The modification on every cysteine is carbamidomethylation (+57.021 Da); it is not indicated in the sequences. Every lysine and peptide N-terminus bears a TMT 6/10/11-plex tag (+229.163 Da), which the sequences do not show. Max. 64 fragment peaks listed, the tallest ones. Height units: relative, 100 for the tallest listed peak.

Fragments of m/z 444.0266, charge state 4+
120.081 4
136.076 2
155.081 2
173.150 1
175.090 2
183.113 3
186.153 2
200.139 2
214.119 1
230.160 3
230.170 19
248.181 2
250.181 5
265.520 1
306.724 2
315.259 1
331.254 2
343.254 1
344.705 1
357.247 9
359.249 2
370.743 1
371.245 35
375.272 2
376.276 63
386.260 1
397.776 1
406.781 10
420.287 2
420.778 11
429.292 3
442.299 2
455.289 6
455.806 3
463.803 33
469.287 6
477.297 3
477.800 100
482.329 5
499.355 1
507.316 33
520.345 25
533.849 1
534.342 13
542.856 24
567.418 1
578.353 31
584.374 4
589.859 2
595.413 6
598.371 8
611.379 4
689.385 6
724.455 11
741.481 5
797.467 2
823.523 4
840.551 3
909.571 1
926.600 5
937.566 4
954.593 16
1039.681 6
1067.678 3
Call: LRLEVNLQAMK
ID confidence: 0.99
Modified residues: only the fixed ones
Chemical formula: C73[13C]8H143N19[15N]2O20S
Error: +1.4 ppm
Share of listed intensity explained: 71%
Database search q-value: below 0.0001
From protein: Myosin-9 (MYH9, P35579)
Location: 1556-1566
Neutral mass: 1772.077 Da
Annotation:
ion	m/z
y1+	376.28
y2+	507.32
y3+	578.35
b1+	343.25
b2+	499.36
b2++	250.18
b3++	306.72
b4+	741.48
b4++	371.25
b5+	840.55
b5++	420.78
b6+	954.59
b6++	477.80
b7+	1067.68
b7++	534.34
b8++	598.37
y1-NH3+	359.25
y4-NH3+	689.39
b2-NH3+	482.33
b3-NH3+	595.41
b4-NH3+	724.46
b5-NH3+	823.52
b6-NH3+	937.57
b6-NH3++	469.29
b8-NH3++	589.86
a1+	315.26
a6+	926.60
a7+	1039.68
VN internal	214.12
tag ion	230.17

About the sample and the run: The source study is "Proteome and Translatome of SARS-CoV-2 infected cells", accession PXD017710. Sample origin: Homo sapiens. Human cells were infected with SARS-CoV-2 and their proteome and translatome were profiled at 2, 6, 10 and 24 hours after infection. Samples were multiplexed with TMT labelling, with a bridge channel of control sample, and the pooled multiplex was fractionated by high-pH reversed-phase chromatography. The sample: run type: fraction series; material: cells; fraction: 7. Enzyme: trypsin. Acquisition details: instrument Q Exactive HF, fragmentation HCD.